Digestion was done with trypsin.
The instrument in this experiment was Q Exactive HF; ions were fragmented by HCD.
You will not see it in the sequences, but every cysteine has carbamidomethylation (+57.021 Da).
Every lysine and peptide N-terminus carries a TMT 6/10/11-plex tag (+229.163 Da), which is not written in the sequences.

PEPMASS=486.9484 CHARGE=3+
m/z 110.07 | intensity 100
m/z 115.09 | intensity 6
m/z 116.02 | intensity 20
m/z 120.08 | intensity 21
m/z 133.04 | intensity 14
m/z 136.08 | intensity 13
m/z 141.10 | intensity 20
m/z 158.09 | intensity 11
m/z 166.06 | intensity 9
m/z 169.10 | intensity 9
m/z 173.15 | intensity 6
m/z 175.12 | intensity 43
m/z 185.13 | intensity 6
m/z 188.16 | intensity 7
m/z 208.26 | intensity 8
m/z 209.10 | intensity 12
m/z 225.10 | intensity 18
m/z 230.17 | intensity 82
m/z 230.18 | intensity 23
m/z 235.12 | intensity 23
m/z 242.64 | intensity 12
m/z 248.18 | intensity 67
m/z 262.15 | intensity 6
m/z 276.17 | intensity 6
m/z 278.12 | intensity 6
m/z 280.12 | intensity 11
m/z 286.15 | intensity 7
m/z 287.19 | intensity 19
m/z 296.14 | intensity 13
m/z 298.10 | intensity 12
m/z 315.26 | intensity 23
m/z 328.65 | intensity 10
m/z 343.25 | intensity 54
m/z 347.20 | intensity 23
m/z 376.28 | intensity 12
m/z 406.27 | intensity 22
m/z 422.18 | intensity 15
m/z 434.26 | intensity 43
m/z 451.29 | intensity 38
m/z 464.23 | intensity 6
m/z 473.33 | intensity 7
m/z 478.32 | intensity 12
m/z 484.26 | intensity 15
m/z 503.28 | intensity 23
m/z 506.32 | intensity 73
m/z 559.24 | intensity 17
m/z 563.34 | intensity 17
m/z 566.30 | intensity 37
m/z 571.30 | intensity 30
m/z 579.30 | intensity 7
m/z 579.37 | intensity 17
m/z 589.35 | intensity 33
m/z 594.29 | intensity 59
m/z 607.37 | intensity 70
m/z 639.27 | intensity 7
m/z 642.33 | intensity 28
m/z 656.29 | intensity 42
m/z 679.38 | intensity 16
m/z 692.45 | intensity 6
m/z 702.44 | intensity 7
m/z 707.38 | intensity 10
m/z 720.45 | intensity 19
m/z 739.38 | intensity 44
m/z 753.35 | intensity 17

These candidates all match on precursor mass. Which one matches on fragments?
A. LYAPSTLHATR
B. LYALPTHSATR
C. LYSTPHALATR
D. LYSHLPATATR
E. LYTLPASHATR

E. The matched b and y ions number 7 for A, 7 for B, 5 for C, 5 for D and 13 for E.

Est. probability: 0.99
Annotated peaks: [(110.07, "H immonium"), (136.08, "Y immonium"), (141.10, "internal PA-CO"), (158.09, "y1-NH3"), (169.10, "internal PA"), (175.12, "y1"), (209.10, "internal HA"), (225.10, "internal SH"), (230.17, "intact tag"), (242.64, "y4 2+"), (276.17, "y2"), (278.12, "internal ASH-H2O"), (286.15, "y5 2+"), (296.14, "internal ASH"), (315.26, "a1"), (343.25, "b1"), (347.20, "y3"), (464.23, "internal PASHA"), (478.32, "a2"), (484.26, "y4"), (506.32, "b2"), (571.30, "y5"), (579.37, "a3"), (589.35, "b3-H2O"), (607.37, "b3"), (642.33, "y6"), (692.45, "a4"), (702.44, "b4-H2O"), (720.45, "b4"), (739.38, "y7")]
Probably co-isolated: GFCLPPHCSR [z=3] - y2 262.15, y3 422.18, b2 434.26, y4 559.24, b3 594.29, y5 656.29, b4 707.38, y6 753.35